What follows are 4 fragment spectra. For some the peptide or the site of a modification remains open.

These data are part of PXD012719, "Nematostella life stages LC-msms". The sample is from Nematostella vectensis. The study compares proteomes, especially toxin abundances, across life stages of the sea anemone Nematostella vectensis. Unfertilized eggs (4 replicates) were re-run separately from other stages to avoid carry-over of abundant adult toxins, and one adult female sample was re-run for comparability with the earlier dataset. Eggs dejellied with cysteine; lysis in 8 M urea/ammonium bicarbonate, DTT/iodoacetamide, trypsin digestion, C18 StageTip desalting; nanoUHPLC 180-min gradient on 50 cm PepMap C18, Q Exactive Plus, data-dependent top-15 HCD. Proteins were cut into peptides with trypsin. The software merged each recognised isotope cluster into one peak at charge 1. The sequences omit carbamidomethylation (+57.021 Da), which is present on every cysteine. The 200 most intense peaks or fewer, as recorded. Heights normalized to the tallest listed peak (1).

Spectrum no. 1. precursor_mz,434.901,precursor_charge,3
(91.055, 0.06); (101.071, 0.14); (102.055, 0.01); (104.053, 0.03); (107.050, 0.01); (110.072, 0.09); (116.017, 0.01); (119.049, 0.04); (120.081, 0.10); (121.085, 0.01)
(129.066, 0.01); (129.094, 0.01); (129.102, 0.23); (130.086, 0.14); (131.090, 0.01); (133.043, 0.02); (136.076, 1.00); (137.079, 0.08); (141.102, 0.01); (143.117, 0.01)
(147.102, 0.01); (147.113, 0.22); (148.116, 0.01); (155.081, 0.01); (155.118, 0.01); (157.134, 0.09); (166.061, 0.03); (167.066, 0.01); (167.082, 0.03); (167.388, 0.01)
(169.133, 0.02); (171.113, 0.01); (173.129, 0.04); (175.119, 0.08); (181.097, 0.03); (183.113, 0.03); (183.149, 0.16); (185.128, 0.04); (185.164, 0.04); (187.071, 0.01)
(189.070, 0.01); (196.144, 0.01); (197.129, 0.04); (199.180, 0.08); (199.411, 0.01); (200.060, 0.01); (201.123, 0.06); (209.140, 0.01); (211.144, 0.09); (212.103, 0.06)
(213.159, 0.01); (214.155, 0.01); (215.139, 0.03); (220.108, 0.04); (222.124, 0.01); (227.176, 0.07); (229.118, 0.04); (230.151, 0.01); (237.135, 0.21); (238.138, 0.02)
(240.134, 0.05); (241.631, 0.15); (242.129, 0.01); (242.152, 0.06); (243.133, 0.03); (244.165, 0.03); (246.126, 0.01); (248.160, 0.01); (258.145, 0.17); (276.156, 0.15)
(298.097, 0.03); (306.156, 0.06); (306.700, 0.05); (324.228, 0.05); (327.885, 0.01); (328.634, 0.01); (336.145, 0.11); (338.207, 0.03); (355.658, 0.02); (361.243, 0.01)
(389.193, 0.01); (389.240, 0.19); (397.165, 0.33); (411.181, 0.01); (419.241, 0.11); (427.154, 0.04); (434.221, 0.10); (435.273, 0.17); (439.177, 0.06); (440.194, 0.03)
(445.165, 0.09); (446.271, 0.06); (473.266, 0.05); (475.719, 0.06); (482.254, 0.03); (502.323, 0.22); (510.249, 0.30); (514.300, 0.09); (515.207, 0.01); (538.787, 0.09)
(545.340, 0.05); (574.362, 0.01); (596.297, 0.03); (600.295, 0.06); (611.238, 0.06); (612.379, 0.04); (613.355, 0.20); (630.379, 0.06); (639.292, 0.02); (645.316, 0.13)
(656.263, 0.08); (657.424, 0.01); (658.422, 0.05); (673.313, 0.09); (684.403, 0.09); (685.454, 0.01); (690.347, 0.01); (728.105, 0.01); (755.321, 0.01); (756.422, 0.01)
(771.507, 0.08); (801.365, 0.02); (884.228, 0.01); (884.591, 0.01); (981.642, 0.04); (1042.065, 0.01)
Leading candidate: VHCLYQLLEK - 99%
Modifications: only the fixed ones
Explained intensity: 55%
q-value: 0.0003
Assignments:
147.113	y1
276.156	y2
389.240	y3
502.323	y4
630.379	y5
237.135	b2
397.165	b3
510.249	b4
673.313	b5
801.365	b6
129.102	y1-H2O
130.086	y1-NH3
258.145	y2-H2O
613.355	y5-NH3
209.140	a2
482.254	a4
645.316	a5
199.180	int LL-CO
214.155	int QL-CO
215.139	int LE-CO
227.176	int LL
242.152	int QL
243.133	int LE
298.097	int HC
411.181	int HCL
101.071	Imm-Q
102.055	Imm-E
110.072	Imm-H
133.043	Imm-C(cam)
136.076	Imm-Y
131.090	y1-NH3 iso1
137.079	Imm-Y iso1
148.116	y1 iso1
238.138	b2 iso1

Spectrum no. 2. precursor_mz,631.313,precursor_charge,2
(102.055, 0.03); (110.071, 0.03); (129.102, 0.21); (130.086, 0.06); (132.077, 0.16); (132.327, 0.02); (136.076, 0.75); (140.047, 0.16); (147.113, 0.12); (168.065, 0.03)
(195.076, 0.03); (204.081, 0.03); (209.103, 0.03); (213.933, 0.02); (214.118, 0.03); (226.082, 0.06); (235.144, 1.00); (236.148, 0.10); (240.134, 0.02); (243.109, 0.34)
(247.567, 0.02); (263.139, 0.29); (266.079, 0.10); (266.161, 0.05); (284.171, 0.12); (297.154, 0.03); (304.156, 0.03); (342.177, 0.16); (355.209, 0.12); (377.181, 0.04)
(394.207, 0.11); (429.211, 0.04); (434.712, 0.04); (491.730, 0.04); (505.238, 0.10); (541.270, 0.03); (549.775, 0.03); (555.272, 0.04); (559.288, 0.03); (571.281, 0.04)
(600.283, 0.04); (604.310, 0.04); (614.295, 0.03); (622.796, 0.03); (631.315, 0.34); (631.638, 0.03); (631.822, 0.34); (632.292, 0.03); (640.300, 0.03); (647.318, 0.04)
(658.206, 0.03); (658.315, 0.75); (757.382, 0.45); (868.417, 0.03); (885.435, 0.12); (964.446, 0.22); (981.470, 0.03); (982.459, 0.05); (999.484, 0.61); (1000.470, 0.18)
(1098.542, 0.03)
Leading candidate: YVNQVSSEAHK - 99%
Modifications: none
Explained intensity: 82%
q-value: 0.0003
Assignments:
147.113	y1
284.171	y2
355.209	y3
571.281	y5
658.315	y6
757.382	y7
885.435	y8
999.484	y9
1098.542	y10
549.775	y10^2
263.139	b2
377.181	b3
505.238	b4
604.310	b5
129.102	y1-H2O
130.086	y1-NH3
266.161	y2-H2O
640.300	y6-H2O
868.417	y8-NH3
434.712	y8-NH3^2
981.470	y9-H2O
982.459	y9-NH3
491.730	y9-NH3^2
541.270	y10-NH3^2
235.144	a2
622.796	precursor-NH3^2
631.315	precursor^2
209.103	int AH
214.118	int VN
243.109	int NQ
342.177	int VNQ
429.211	int NQVS
102.055	Imm-E
110.071	Imm-H
136.076	Imm-Y
236.148	a2 iso1
631.822	precursor^2 iso1

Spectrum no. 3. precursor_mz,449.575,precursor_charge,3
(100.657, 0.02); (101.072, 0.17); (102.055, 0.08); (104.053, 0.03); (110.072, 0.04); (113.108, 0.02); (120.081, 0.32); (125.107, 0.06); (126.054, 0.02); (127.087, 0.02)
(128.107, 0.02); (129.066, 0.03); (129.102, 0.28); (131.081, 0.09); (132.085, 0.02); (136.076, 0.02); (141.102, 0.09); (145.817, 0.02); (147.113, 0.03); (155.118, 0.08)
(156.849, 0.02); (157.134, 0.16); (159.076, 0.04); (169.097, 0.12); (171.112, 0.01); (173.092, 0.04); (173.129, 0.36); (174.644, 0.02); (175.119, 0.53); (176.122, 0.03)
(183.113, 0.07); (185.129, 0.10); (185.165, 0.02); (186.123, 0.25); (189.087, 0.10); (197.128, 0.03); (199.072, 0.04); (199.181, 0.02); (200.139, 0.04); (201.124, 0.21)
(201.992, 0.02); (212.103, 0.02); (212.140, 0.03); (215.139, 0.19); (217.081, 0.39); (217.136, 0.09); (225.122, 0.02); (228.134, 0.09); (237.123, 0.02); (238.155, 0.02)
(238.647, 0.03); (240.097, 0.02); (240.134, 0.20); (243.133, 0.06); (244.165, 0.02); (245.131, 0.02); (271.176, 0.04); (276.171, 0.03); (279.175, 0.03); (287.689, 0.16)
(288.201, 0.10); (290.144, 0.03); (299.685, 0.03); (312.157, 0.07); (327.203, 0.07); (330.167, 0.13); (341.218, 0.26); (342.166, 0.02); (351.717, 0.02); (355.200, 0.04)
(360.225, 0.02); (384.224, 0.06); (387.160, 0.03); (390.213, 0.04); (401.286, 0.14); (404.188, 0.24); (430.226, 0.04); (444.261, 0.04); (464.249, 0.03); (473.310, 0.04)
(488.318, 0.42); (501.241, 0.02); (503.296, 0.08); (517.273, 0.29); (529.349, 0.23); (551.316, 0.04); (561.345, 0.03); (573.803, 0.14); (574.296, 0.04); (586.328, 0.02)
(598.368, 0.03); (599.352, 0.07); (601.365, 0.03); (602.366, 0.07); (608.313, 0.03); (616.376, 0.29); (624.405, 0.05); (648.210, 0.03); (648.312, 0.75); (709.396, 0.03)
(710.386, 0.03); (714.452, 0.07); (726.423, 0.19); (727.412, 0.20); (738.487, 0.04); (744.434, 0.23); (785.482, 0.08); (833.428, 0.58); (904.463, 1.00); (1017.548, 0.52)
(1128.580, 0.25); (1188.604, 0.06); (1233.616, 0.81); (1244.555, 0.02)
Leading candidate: ELSLSESNRRR - 65%
Assignments:
175.119	y1
244.165	y3^2
601.365	y4
904.463	y7
1017.548	y8
243.133	b2
330.167	b3
225.122	b2-H2O
312.157	b3-H2O
102.055	a1
215.139	a2
176.122	y1 iso1

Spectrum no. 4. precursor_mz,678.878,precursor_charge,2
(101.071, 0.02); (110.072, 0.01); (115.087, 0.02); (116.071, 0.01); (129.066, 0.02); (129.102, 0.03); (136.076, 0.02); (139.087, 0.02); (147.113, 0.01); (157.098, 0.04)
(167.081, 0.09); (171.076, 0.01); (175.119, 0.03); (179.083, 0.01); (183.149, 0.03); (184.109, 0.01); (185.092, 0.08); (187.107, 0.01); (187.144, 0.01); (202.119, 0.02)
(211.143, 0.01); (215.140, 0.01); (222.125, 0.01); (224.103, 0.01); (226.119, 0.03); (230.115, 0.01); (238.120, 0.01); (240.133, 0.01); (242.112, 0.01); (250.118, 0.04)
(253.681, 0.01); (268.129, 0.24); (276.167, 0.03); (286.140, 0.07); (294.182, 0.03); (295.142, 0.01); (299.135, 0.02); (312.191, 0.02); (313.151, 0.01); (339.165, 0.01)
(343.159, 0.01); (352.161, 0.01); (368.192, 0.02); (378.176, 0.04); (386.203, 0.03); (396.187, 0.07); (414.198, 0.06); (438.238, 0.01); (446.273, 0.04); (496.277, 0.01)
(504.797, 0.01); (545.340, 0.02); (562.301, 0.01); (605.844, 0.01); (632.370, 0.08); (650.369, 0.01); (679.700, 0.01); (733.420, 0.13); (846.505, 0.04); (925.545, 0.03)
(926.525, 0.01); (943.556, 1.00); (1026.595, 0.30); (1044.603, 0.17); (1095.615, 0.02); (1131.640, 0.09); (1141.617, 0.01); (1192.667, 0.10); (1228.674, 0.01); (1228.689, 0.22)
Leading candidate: GAPSTPLTSVAVTR - 99%
Modifications: none
Explained intensity: 86%
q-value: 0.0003
Assignments:
175.119	y1
276.167	y2
446.273	y4
545.340	y5
632.370	y6
733.420	y7
846.505	y8
943.556	y9
1044.603	y10
1131.640	y11
1228.689	y12
650.369	y13^2
129.066	b2
226.119	b3
313.151	b4
414.198	b5
925.545	y9-H2O
926.525	y9-NH3
1026.595	y10-H2O
605.844	y12-H2O^2
295.142	b4-H2O
396.187	b5-H2O
101.071	a2
386.203	a5
157.098	int PS-CO
167.081	int PS-H2O
183.149	int PL-CO
185.092	int PS
187.107	int SV
187.144	int LT-CO
211.143	int PL
215.140	int LT
268.129	int PST-H2O
286.140	int PST
294.182	int TPL-H2O
312.191	int TPL
496.277	int PSTPL